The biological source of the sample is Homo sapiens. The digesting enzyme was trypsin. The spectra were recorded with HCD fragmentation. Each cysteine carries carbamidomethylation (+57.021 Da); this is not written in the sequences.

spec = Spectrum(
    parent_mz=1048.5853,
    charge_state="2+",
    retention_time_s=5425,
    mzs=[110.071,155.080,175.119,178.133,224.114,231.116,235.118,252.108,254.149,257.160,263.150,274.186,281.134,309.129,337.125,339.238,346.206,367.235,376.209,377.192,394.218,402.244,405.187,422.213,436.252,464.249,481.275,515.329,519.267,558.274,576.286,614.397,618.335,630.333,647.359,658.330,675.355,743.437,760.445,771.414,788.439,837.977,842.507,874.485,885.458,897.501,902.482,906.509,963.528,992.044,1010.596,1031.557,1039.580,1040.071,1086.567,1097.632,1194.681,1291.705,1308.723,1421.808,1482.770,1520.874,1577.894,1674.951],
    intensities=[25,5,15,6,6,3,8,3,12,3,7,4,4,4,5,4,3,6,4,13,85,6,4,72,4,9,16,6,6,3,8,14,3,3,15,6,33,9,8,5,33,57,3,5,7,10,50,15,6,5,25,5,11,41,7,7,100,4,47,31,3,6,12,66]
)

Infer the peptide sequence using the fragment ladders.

For precursor m/z 1048.5853 and charge 2+: neutral mass 2095.156 Da.

y ladder as read from the C-terminus, with water plus a proton (19.018) as the base:
y1 175.119: +156.101 = R
y2 274.186: +99.067 = V
y3 402.244: +128.058 = Q
y4 515.329: +113.085 = L/I
y5 614.397: +99.068 = V
y6 743.437: +129.040 = E
y7 842.507: +99.070 = V
y9 1010.596: +168.089 = a gap that fits A + P (order open)
y10 1097.632: +87.036 = S
y11 1194.681: +97.049 = P
y12 1308.723: +114.042 = N
y13 1421.808: +113.085 = L/I
y14 1520.874: +99.066 = V
y15 1577.894: +57.020 = G
y16 1674.951: +97.057 = P
From the last y ion up to MH+: 421.21 = unidentified residues

b ions: N-terminus first, starting mass one proton (1.007):
b? 422.213: +421.206 = unidentified residues
b? 519.267: +97.054 = P
b? 576.286: +57.019 = G
b? 675.355: +99.069 = V
b? 788.439: +113.084 = L/I
b? 902.482: +114.043 = N
b? 1086.567: +184.085 = a gap that fits P + S (order open)
b? 1482.770: +396.203 = unidentified residues

Result: [gap 421.206]PGVLNPS[gap 168.089]VEVLQVR, incomplete where a mass is shown. Any L could be I.

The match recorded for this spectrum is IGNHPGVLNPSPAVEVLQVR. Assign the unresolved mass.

421.206 = IGNH (calculated 421.207)
168.089 = PA (calculated 168.090)
The peptide's calculated mass is 2095.154 Da.

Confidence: 99%
Assigned peaks:
mz,ion
175.12,y1 +R
274.19,y2 +V
402.24,y3 +Q
515.33,y4 +L
614.40,y5 +V
743.44,y6 +E
842.51,y7 +V
1010.60,y9 +PA
1097.63,y10 +S
1194.68,y11 +P
1308.72,y12 +N
1421.81,y13 +L
1520.87,y14 +V
1577.89,y15 +G
1674.95,y16 +P
837.98,y16++
906.51,y17++ +H
963.53,y18++ +N
992.04,y19++ +G
422.21,b4
519.27,b5 +P
576.29,b6 +G
675.36,b7 +V
788.44,b8 +L
902.48,b9 +N
1086.57,b11 +PS
1482.77,b15
1291.71,y12-NH3
897.50,y17-H2O++
405.19,b4-NH3
558.27,b6-H2O
658.33,b7-NH3
771.41,b8-NH3
885.46,b9-NH3
257.16,a3
394.22,a4
647.36,a7
760.45,a8
874.49,a9
1039.58,precursor-H2O++
1040.07,precursor-NH3++
155.08,internal-PG
224.11,internal-NH-CO
235.12,internal-HP
252.11,internal-NH
254.15,internal-PGV
309.13,internal-GNH
367.24,internal-PGVL
481.28,internal-PGVLN
110.07,immonium H